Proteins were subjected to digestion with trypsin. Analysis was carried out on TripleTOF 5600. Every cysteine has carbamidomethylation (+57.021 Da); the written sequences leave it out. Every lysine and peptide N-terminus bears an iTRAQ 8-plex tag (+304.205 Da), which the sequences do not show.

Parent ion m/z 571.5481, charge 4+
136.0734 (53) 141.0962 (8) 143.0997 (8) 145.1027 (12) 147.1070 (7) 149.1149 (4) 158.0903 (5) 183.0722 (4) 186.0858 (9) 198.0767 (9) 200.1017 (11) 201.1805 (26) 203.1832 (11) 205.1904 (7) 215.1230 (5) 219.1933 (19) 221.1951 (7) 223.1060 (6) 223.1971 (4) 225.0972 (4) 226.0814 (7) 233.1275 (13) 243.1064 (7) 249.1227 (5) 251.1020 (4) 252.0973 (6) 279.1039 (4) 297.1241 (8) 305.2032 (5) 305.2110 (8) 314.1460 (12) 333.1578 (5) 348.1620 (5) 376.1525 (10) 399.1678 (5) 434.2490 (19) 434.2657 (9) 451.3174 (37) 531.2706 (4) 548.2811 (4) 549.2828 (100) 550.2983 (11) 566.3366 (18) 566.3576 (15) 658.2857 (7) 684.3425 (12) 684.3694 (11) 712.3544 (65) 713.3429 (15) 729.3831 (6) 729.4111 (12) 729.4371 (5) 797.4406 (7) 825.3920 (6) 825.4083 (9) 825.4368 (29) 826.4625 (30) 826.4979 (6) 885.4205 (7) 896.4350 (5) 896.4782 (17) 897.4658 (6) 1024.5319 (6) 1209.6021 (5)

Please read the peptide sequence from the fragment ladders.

Precursor record: m/z 571.5481 | charge 4+ | neutral mass 2282.163 Da.

The y series is read from the C-terminus and starts from water plus a proton (19.018):
y1 451.3174: +432.2996 = K(+304.21)
y2 566.3366: +115.0192 = D
y3 729.4111: +163.0745 = Y
y4 826.4625: +97.0514 = P
Last y ion to whole peptide (MH+): 1456.71 = residues not identified by this step

b ions: N-terminus first, starting mass one proton (1.007):
b1 434.2490: +433.2417 = E with the terminal +304.21
b2 549.2828: +115.0338 = D
b3 712.3544: +163.0716 = Y
b4 825.4368: +113.0824 = L/I
b5 896.4782: +71.0414 = A
b6 1024.5319: +128.0537 = Q
b8 1209.6021: +185.0702 = tentatively A + N, or G + Q, order unknown

Joining the ladders at b 1209.6021 and y 826.4625: 248.11 = tentatively F + T, order unknown

Partial sequence: EDYLAQ<gap 185.0702><gap 248.11>PYDK. L is written for L/I.

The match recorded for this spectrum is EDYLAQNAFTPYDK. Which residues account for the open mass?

NA accounts for the 185.0702 gap (calc. 185.080).
FT accounts for the 248.11 gap (calc. 248.116).
The peptide's calculated mass is 2282.168 Da.

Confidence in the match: firm, 99%
Ions assigned:
m/z 136.0734: imm. Y
m/z 186.0858: internal NA
m/z 200.1017: internal AQ
m/z 249.1227: internal FT
m/z 305.2110: cleaved tag
m/z 314.1460: internal AQN
m/z 333.1578: internal NAF
m/z 376.1525: internal PYD
m/z 434.2490: b1
m/z 451.3174: y1
m/z 531.2706: b2-H2O
m/z 549.2828: b2
m/z 566.3366: y2
m/z 684.3425: a3
m/z 712.3544: b3
m/z 729.4111: y3
m/z 797.4406: a4
m/z 825.4368: b4
m/z 826.4625: y4
m/z 896.4782: b5
m/z 1024.5319: b6
m/z 1209.6021: b8